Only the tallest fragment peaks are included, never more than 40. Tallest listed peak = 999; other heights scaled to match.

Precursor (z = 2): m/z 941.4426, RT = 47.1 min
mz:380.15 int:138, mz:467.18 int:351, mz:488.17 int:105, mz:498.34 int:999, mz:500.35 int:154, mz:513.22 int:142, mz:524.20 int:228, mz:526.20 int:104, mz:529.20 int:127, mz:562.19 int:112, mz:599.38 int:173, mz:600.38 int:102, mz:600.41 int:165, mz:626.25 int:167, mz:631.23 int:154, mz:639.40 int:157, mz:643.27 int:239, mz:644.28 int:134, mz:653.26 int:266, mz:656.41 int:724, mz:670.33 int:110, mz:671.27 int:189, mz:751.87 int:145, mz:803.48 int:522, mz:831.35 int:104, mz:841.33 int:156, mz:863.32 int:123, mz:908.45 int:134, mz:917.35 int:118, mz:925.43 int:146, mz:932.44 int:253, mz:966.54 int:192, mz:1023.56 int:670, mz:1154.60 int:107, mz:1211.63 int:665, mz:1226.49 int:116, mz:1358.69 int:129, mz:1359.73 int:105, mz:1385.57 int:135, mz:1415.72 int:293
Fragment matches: 498.34: y4, 599.38: y5, 656.41: y6, 803.48: y7, 966.54: y8, 1023.56: y9, 1154.60: y10, 1211.63: y11, 1358.69: y12, 1415.72: y13, 751.87: y14^2, 380.15: b3, 467.18: b4, 524.20: b5, 671.27: b6, 1226.49: b11, 653.26: b6-18, 841.33: b8-18, 932.44: precursor-18^2
Potential peptides:
1. YTDSGFGMGYFGTPLIR (0.99)
Chemical formula: C87H124N20O25S | Calculated mass: 1880.8767 Da | Intensity explained: 69% | Backbone bonds with an ion: 11 of 16 | Order not shown by the fragments: Y1-D3, P14-R17

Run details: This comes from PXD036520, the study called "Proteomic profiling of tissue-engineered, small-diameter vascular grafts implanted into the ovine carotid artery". Derived from Ovis aries. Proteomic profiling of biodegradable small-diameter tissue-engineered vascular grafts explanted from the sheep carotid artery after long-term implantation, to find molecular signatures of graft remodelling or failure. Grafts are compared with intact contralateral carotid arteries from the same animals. Proteins were proteolysed with trypsin. MS used: timsTOF Pro.